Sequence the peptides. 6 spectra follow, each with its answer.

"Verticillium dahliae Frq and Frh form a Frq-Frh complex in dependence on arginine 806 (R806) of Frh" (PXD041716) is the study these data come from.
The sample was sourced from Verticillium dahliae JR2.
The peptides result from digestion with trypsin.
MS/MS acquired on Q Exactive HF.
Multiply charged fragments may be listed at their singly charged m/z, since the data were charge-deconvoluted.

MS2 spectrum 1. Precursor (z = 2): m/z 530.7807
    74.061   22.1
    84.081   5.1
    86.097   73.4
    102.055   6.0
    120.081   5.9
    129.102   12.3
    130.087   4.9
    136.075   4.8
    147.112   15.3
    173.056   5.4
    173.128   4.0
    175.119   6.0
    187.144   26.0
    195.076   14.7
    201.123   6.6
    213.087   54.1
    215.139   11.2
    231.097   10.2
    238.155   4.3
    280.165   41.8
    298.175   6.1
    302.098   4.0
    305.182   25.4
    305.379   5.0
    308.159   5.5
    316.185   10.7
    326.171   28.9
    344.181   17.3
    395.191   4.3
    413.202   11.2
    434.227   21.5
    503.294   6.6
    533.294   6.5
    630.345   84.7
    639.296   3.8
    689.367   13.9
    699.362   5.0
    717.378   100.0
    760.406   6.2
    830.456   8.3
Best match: (ac)-STLSPVESAK
Posterior probability: 0.99
PTMs: acetylation on the N-terminus; Elemental formula: C45H77N11O18; Precursor mass error: +1.9 ppm
Identified fragments: 147.112: y1 +K, 305.182: y3 +SA, 434.227: y4 +E, 533.294: y5 +V, 630.345: y6 +P, 717.378: y7 +S, 830.456: y8 +L, 231.097: b2 +(ac)-ST, 344.181: b3 +L, 129.102: y1-H2O, 130.087: y1-NH3, 201.123: y2-NH3, 699.362: y7-H2O, 213.087: b2-H2O, 326.171: b3-H2O, 413.202: b4-H2O, 102.055: a1, 316.185: a3, 187.144: int. TL-CO, 215.139: int. TL, 280.165: int. LSP-H2O, 298.175: int. LSP, 74.061: imm. T, 84.081: imm. K-NH3, 86.097: imm. L/I

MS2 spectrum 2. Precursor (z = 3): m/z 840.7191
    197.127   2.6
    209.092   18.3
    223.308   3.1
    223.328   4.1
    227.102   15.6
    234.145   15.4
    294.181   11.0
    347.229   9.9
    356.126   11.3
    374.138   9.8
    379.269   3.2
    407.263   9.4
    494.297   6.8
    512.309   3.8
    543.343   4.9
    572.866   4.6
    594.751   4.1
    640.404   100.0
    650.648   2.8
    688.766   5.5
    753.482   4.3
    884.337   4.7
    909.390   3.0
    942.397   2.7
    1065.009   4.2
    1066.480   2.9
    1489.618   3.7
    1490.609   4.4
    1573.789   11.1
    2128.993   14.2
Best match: (ac)-TTM(ox)PAQHGHNEAC(cam)C(cam)NIPPVISK
Posterior probability: 0.90
PTMs: acetylation on the N-terminus, oxidation on M3, carbamidomethylation on C13 and carbamidomethylation on C14; Elemental formula: C104H166N32O35S3; Precursor mass error: -0.0 ppm
Identified fragments: 234.145: y2 +SK, 347.229: y3 +I, 543.343: y5 +PV, 640.404: y6 +P, 753.482: y7 +I, 2128.993: y19, 1065.009: y19²⁺, 884.337: b15²⁺, 227.102: b2-H2O, 374.138: b3-H2O, 197.127: int. PV, 294.181: int. PPV, 407.263: int. IPPV, 494.297: int. PPVIS

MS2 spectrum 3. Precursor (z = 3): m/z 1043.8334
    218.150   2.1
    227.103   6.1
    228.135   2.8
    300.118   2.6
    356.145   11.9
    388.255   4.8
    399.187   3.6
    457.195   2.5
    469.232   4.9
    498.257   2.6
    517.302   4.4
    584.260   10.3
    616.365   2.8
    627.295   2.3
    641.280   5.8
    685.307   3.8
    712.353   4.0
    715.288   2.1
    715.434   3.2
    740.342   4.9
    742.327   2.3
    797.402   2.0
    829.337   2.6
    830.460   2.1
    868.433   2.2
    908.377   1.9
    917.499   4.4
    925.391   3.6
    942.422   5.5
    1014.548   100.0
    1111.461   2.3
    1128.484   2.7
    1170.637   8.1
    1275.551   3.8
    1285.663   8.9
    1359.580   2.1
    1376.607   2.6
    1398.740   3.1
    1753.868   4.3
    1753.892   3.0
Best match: NLNEEDGGIWFTPEELDGVPSDVVEGLAK
Posterior probability: 0.99
PTMs: none; Elemental formula: C138H209N33O50; Precursor mass error: -1.4 ppm
Identified fragments: 218.150: y2 +AK, 388.255: y4 +GL, 517.302: y5 +E, 616.365: y6 +V, 715.434: y7 +V, 830.460: y8 +D, 917.499: y9 +S, 1014.548: y10 +P, 1170.637: y12 +GV, 1285.663: y13 +D, 1398.740: y14 +L, 1753.892: y17 +PEE, 228.135: b2 +NL, 715.288: b6, 829.337: b8 +GG, 942.422: b9 +I, 1128.484: b10 +W, 1275.551: b11 +F, 1376.607: b12 +T, 868.433: y17-H2O²⁺, 925.391: b9-NH3, 1111.461: b10-NH3, 1359.580: b12-NH3, 227.103: int. PE, 300.118: int. PSD, 356.145: int. PEE, 399.187: int. VPSD, 457.195: int. TPEE, 469.232: int. PEEL, 498.257: int. PSDVV, 584.260: int. PEELD, 627.295: int. PSDVVE, 641.280: int. PEELDG

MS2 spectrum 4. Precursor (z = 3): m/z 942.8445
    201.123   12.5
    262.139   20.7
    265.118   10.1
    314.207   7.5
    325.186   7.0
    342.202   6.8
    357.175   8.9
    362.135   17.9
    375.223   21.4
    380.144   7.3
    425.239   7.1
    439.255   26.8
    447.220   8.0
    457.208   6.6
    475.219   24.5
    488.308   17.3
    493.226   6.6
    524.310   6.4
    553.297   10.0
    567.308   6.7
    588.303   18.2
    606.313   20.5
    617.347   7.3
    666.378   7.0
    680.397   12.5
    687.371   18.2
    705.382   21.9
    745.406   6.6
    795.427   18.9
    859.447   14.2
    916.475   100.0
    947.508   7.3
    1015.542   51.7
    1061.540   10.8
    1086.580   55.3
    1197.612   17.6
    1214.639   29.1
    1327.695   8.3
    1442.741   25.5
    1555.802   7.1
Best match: EYSLLVLENPLLDIQAVGNQELLDK
Posterior probability: 0.99
PTMs: none; Elemental formula: C127H208N30O42; Precursor mass error: +1.9 ppm
Identified fragments: 262.139: y2 +DK, 375.223: y3 +L, 488.308: y4 +L, 617.347: y5 +E, 745.406: y6 +Q, 859.447: y7 +N, 916.475: y8 +G, 1015.542: y9 +V, 1086.580: y10 +A, 1214.639: y11 +Q, 1442.741: y13 +DI, 380.144: b3 +EYS, 493.226: b4 +L, 606.313: b5 +L, 705.382: b6 +V, 947.508: b8 +LE, 1061.540: b9 +N, 1197.612: y11-NH3, 362.135: b3-H2O, 475.219: b4-H2O, 588.303: b5-H2O, 687.371: b6-H2O, 265.118: a2, 201.123: int. SL, 314.207: int. SLL, 325.186: int. NPL, 342.202: int. VLE, 357.175: int. LEN, 439.255: int. PLLD, 680.397: int. PLLDIQ

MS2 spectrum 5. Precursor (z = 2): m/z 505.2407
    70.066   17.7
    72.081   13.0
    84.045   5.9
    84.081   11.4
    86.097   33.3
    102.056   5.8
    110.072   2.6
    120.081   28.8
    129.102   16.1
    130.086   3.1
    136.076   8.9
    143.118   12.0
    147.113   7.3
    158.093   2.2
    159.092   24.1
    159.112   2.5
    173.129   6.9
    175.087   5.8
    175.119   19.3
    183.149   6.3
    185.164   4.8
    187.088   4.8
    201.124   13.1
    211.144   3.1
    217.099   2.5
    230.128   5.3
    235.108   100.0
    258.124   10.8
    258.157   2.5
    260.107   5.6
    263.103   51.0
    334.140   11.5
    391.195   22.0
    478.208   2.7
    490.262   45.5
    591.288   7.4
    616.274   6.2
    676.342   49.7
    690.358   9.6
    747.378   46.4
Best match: DFAWVSER
Posterior probability: 0.99
PTMs: none; Elemental formula: C46H64N12O14; Precursor mass error: +0.3 ppm
Identified fragments: 175.119: y1 +R, 391.195: y3 +SE, 490.262: y4 +V, 676.342: y5 +W, 747.378: y6 +A, 263.103: b2 +DF, 334.140: b3 +A, 158.093: y1-NH3, 235.108: a2, 230.128: int. AW-CO, 258.124: int. AW, 72.081: imm. V, 84.045: imm. E-H2O, 102.056: imm. E, 120.081: imm. F, 159.092: imm. W

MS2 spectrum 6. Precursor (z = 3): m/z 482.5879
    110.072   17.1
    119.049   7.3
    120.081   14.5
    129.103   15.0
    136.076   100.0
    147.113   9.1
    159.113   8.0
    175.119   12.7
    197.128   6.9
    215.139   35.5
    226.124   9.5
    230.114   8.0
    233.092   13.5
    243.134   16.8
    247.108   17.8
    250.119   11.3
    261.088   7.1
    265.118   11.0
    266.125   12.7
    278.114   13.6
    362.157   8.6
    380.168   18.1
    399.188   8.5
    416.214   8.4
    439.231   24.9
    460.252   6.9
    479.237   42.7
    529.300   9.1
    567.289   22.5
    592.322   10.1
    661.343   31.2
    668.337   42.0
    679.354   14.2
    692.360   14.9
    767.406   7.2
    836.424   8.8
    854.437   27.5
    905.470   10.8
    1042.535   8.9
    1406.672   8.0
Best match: HQNVLSVTQYTR
Posterior probability: 0.99
PTMs: none; Elemental formula: C62H100N20O20; Precursor mass error: -0.3 ppm
Identified fragments: 175.119: y1 +R, 439.231: y3 +YT, 567.289: y4 +Q, 668.337: y5 +T, 767.406: y6 +V, 854.437: y7 +S, 266.125: b2 +HQ, 380.168: b3 +N, 479.237: b4 +V, 592.322: b5 +L, 679.354: b6 +S, 836.424: y7-H2O, 362.157: b3-H2O, 661.343: b6-H2O, 230.114: int. TQ, 247.108: int. YT-H2O, 265.118: int. YT, 416.214: int. SVTQ, 110.072: imm. H, 136.076: imm. Y